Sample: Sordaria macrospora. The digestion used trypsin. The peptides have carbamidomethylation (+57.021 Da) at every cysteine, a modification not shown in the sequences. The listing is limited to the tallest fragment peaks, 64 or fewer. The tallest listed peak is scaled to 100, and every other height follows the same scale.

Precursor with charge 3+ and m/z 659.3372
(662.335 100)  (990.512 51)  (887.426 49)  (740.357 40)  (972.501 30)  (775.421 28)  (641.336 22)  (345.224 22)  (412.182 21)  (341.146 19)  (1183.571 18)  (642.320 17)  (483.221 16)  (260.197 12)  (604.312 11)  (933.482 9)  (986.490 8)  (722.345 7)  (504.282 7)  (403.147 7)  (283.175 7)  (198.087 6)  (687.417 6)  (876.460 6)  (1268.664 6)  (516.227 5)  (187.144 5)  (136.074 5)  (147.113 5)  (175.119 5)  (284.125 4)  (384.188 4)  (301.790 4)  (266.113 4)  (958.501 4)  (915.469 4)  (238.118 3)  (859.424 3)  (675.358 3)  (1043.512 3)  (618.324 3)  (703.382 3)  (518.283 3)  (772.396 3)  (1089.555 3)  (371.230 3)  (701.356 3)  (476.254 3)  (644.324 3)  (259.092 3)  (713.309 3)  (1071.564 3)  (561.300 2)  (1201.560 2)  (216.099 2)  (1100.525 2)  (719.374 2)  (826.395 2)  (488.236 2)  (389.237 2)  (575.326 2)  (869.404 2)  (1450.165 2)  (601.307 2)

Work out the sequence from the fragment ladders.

Precursor: m/z 659.3372; charge: 3+; neutral mass: 1974.990 Da.

y ions read from the C-terminal end; the starting point is water plus a proton (19.018):
y1 147.113: +128.095 = K
y2 260.197: +113.084 = L/I
y3 389.237: +129.040 = E
y4 518.283: +129.046 = E
y6 662.335: +144.052 = a gap (could be G + S, in either order)
y7 775.421: +113.086 = L/I
y8 876.460: +101.039 = T
y9 933.482: +57.022 = G
y10 990.512: +57.030 = G
The gap from the last y ion to the whole peptide (MH+) is 985.49, which corresponds to an unassigned stretch

b ladder (N-terminus first), start = proton (1.007):
b(n) 284.125: +283.118 = a gap (could be P + W, in either order)
b(n) 341.146: +57.021 = G
b(n) 412.182: +71.036 = A
b(n) 483.221: +71.039 = A
b(n) 740.357: +257.136 = a gap (could be A + W, or E + K, or R + T, in either order)
b(n) 887.426: +147.069 = F
b(n) 986.490: +99.064 = V
b(n) 1043.512: +57.022 = G
b(n) 1100.525: +57.013 = G

Result: <283.118>GAA<257.136>FVGGTL<144.052>EELK, incomplete where a mass is shown. Mass does not tell L from I, so L stands for either.

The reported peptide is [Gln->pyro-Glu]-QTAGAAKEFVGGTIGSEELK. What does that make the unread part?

283.118: [Gln->pyro-Glu]-QTA, 283.117 by calculation
257.136: KE, 257.138 by calculation
144.052: GS, 144.053 by calculation
The peptide's calculated mass is 1974.990 Da.

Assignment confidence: confident
Peaks accounted for: 662.335 = y6, 990.512 = y10, 887.426 = b9, 740.357 = b8, 972.501 = y10-H2O, 775.421 = y7, 412.182 = b5, 341.146 = b4, 1183.571 = b13-H2O, 483.221 = b6, 260.197 = y2, 933.482 = y9, 986.490 = b10, 722.345 = b8-H2O, 504.282 = int KEFV, 403.147 = int GSEE, 198.087 = int GGT-H2O, 876.460 = y8, 147.113 = y1, 284.125 = b3, 384.188 = a5, 266.113 = b3-H2O, 958.501 = a10, 915.469 = y9-H2O, 1043.512 = b11, 518.283 = y4, 371.230 = y3-H2O, 476.254 = int AKEF, 644.324 = y6-H2O, 259.092 = int EE, 1071.564 = y11-H2O, 216.099 = int GGT, 1100.525 = b12, 389.237 = y3, 869.404 = b9-H2O